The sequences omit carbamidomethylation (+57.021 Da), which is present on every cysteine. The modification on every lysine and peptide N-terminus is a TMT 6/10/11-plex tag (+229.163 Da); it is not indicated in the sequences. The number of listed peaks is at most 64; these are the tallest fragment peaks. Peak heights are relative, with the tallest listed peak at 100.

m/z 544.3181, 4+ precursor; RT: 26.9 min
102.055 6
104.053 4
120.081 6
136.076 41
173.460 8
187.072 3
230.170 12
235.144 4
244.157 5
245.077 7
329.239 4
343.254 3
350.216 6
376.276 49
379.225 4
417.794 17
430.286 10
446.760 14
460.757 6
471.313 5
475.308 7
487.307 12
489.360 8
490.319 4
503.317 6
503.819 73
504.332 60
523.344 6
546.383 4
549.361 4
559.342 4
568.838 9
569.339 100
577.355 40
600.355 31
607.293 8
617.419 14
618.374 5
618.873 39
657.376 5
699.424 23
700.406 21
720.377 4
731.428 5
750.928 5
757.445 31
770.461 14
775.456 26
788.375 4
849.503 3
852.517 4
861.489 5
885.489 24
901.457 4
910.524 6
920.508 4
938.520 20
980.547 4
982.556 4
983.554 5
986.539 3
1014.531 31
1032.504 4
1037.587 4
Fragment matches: {"104.053": "immonium M", "120.081": "immonium F", "136.076": "immonium Y", "230.170": "tag ion", "329.239": "b1", "376.276": "y1", "417.794": "y3^2", "430.286": "b2", "475.308": "y4^2", "503.819": "y5^2", "549.361": "a3", "559.342": "b3-H2O", "569.339": "y6^2", "577.355": "b3", "618.873": "y7^2", "700.406": "y8^2", "750.928": "y9^2", "757.445": "b5-H2O", "775.456": "b5", "910.524": "a6", "920.508": "b6-H2O", "938.520": "b6", "1037.587": "b7"}
Ranking:
- VTFPTYVMGDTKK: confident
PTMs: only the fixed ones | Elemental formula: C92[13C]12H167N18[15N]3O26S | Calculated monoisotopic mass: 2173.2425 Da | Explained intensity: 58% | From protein: Isoform 3 of Calcium-binding tyrosine phosphorylation-regulated protein (CABYR, O75952-3) | Precursor neutral mass: 2173.243 Da
Apparently also in the isolation window: IQEVADELQK, 3+, precursor 544.32. Ions: b2 471.313, y2 504.332, b3 600.355, y3 617.419, b4 699.424, b5 770.461, y5 861.489, b6 885.489, b7 1014.531

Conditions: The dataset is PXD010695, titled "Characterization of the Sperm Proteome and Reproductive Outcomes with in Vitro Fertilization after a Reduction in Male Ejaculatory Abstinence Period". The biological source of the sample is Homo sapiens. Conditions of this sample: material: sperm from semen; clinical group: normal. The digesting enzyme was trypsin. MS instrument: Orbitrap Fusion | fragmentation: HCD.